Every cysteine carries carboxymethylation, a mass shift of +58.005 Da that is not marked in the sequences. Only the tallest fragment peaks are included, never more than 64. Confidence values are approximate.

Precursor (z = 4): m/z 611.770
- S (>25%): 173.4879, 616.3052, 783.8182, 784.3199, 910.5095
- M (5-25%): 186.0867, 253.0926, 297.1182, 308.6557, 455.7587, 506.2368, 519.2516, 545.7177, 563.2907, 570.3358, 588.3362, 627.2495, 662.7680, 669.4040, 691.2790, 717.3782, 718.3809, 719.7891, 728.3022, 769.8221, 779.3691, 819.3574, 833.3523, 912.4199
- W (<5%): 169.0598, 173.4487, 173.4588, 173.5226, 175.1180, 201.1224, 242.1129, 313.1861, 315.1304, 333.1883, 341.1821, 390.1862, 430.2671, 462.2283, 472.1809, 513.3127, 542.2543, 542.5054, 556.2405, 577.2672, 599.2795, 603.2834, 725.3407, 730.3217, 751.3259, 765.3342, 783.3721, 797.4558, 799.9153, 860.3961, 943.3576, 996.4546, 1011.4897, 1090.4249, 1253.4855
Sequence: TREEECHFYAGGQVYPGEASR
Estimated probability: 0.99
Monoisotopic mass: 2443.0499 Da
Matched intensity: 48%
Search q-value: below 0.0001
Matched peaks: 175.1180 y1 +R, 333.1883 y3 +AS, 462.2283 y4 +E, 519.2516 y5 +G, 616.3052 y6 +P, 308.6557 y6^2, 779.3691 y7 +Y, 390.1862 y7^2, 943.3576 b7, 472.1809 b7^2, 1090.4249 b8 +F, 545.7177 b8^2, 1253.4855 b9 +Y, 627.2495 b9^2, 662.7680 b10^2 +A, 691.2790 b11^2 +G, 719.7891 b12^2 +G, 783.8182 b13^2 +Q, 833.3523 b14^2 +V, 728.3022 b19^3, 599.2795 y6-NH3, 186.0867 AGG internal, 784.3199 b13^2 iso1

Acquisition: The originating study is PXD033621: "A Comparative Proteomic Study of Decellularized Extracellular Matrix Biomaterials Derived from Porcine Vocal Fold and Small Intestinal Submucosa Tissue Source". The sample under study is from Sus scrofa. Conditions of this sample: material: vocal fold; treatment: native (not decellularized). Cleavage enzyme: trypsin. Note that the instrument was Orbitrap Fusion.